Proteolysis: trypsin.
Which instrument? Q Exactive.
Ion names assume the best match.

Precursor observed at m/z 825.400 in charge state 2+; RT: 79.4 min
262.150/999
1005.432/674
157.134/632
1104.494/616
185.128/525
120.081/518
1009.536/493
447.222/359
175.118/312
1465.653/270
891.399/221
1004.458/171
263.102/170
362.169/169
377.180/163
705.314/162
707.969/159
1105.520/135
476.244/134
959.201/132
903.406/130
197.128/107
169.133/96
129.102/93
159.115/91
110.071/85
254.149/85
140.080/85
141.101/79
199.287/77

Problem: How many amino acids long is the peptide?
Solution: Number of residues: 14.

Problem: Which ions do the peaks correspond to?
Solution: 175.118 = y1+ +R, 262.150 = y2+ +S, 377.180 = y3+ +N[+0.9840], 476.244 = y4+ +V, 705.314 = y6+ +ND, 891.399 = y7+ +W, 1005.432 = y8+ +N, 1104.494 = y9+ +V, 1465.653 = y12+ +FDV, 185.128 = b2+ +AI, 447.222 = b4+ +FD, 157.134 = a2+, 263.102 = internal FD, 362.169 = internal FDV, 120.081 = imm F

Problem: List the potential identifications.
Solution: AIFDVVNWNDVN[+0.9840]SR (99%)

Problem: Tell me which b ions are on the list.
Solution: b2 and b4.

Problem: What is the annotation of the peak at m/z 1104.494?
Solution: The ion at m/z 1104.494 is y9+, corresponding to the last 9 residues (VNWNDVNSR), charge 1+.

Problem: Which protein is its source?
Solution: Superoxide dismutase (410082, A0A7M6UW24), residues 198 to 211.

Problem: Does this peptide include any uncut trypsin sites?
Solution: None.